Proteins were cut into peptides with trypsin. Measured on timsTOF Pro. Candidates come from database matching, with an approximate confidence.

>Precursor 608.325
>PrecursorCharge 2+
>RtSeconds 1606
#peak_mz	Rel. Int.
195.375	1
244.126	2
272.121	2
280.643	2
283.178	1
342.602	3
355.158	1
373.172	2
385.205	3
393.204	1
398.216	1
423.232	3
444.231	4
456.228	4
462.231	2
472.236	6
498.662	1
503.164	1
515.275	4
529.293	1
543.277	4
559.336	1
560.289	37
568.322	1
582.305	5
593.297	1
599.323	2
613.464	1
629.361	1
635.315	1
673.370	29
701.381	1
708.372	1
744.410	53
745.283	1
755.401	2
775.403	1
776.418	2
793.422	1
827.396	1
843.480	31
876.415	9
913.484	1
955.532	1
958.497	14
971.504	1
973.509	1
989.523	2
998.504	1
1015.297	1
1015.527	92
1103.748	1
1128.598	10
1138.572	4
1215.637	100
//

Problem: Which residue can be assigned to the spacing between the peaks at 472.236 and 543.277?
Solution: The gap equals 71.041 and corresponds to alanine (A), which has a residue mass of 71.037.

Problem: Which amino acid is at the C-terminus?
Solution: The residue is arginine (R).

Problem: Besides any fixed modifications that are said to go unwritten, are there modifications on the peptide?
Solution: No.

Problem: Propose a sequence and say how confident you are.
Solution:
1. SLGDVAIHFTR (almost certain, 99%)

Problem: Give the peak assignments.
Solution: y3 (423.232), y4 (560.289), y5 (673.370), y6 (744.410), y7 (843.480), y8 (958.497), y9 (1015.527), y10 (1128.598), b4 (373.172), b5 (472.236), b6 (543.277), b8 (793.422), y9-17 (998.504), b4-18 (355.158), b8-18 (775.403), a6 (515.275), p-18^2 (599.323), p (1215.637), internal-GDV (272.121), internal-LGDV (385.205), internal-IHF (398.216)